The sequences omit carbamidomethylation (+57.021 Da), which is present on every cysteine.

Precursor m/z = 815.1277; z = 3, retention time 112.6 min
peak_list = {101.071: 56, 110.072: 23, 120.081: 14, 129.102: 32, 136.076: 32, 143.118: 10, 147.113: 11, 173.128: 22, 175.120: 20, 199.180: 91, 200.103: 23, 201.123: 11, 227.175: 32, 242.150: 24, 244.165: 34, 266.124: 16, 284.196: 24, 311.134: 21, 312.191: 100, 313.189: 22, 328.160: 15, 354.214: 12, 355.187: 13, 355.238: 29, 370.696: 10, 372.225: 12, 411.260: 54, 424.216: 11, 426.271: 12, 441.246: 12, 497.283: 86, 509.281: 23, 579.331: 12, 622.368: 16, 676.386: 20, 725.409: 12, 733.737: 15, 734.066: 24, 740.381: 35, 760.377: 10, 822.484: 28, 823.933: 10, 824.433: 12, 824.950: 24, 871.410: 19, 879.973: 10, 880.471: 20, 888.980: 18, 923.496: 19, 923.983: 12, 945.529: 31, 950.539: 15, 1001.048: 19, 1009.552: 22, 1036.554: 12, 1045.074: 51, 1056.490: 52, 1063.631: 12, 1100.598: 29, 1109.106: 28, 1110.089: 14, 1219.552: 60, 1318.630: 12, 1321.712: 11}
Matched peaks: a2 = 199.180, imm Q = 101.071, y18++ = 1045.074, y2 = 244.165, b2 = 227.175, y1-H2O = 129.102, y16++ = 945.529, b19++ = 1100.598, b3 = 355.238, y19++ = 1109.106, y7 = 822.484, y14++ = 824.950, imm H = 110.072, y4 = 509.281, y17++ = 1009.552, internal LQA = 313.189, y15-NH3++ = 880.471, y17-NH3++ = 1001.048, y15++ = 888.980, y5 = 622.368, y8 = 950.539, internal QAQ = 328.160, internal LQAQ = 441.246, y12++ = 725.409, y9 = 1063.631, y3 = 372.225, y18-NH3++ = 1036.554, b4 = 426.271, y3-H2O = 354.214, y11 = 1321.712, y1 = 147.113, y15-H2O++ = 879.973
Proposed peptides:
1. LLQAQLQAQKEELQSLLHQPK (0.99)
Mods: none; Chemical formula: C108H183N31O33; Error: +0.7 ppm; Share of listed intensity explained: 48%; Source protein: Pre-B-cell leukemia transcription factor-interacting protein 1 (Pbxip1, Q3TVI8); Residues: 284-304; Species: Mus musculus

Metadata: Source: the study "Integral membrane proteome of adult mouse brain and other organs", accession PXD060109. Sample organism: Mus musculus. Sample details: genotype: wild type; material: skeletal muscle; extract: integral membrane fraction (carbonate-extracted); time: adult. Digestion of the proteins employed trypsin.